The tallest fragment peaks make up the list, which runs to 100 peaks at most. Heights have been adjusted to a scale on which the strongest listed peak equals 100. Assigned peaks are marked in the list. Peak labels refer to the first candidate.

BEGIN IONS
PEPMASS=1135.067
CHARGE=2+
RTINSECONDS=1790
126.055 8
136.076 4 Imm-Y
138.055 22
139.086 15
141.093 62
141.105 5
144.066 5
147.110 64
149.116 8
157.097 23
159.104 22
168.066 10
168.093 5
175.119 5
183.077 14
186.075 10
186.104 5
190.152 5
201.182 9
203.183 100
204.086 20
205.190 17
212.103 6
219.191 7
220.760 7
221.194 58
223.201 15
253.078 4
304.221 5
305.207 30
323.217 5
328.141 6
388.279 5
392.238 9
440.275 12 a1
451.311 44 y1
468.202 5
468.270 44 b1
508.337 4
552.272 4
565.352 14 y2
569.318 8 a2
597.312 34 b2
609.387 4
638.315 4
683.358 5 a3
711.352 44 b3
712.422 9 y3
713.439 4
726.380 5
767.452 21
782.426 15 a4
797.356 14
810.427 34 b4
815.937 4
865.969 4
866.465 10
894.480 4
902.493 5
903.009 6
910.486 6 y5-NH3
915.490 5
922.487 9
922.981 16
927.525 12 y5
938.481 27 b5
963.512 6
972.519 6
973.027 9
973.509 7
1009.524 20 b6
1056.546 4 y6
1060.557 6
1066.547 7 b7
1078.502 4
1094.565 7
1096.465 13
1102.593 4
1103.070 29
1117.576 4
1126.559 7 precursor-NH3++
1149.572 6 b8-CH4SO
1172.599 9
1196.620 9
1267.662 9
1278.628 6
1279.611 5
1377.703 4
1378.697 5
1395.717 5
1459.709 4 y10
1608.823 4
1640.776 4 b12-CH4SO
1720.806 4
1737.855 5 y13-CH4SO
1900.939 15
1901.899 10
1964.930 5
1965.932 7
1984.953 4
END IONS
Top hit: [+304.2054]-YENVQAGM[+15.9949]ESQFNK[+304.2054]
Assignment confidence: 99%
Elemental formula: C84[13C]14H153N25[15N]2O32S
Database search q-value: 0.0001
Neutral mass: 2268.119 Da
Cleavage: one end was not made by the enzyme
Residues the ladder does not order: S10-Q11

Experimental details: The sample analysed here came from Penaeus vannamei. Sample details: material: hepatopancreas; treatment: white spot syndrome virus infection; time: 12 h post infection. Peptides were produced with trypsin as the protease. Mass spectrometer used: Q Exactive HF.